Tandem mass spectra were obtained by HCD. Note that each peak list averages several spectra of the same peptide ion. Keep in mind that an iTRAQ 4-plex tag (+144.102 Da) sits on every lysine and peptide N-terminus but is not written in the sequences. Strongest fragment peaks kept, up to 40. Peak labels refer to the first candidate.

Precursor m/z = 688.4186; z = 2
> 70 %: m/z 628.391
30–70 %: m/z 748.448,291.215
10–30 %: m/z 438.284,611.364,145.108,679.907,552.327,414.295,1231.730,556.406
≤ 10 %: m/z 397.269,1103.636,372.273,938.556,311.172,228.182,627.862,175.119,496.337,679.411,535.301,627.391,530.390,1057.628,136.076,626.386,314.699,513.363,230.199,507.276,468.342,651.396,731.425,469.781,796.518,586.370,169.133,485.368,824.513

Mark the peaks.
cleaved tag at 145.108 | a1 at 230.199 | y1 at 291.215 | int. PVN at 311.172 | b4²⁺ at 314.699 | b2-NH3 at 397.269 | b2 at 414.295 | y2 at 438.284 | b7²⁺ at 469.781 | a3 at 485.368 | b3-NH3 at 496.337 | b3 at 513.363 | y3-NH3 at 535.301 | y3 at 552.327 | b4-NH3 at 611.364 | b4 at 628.391 | y4 at 651.396 | p-H2O²⁺ at 679.411 | p-NH3²⁺ at 679.907 | y5-NH3 at 731.425 | y5 at 748.448 | a6 at 796.518 | b6 at 824.513 | b7 at 938.556

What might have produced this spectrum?
LRVDPVNFK
Match confidence: 0.99

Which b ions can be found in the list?
b2, b3, b4, b6 and b7.

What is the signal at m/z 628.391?
m/z 628.391 is labelled b4, which refers to the first 4 residues (LRVD), charge 1+.

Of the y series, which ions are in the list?
y1, y2, y3, y4 and y5.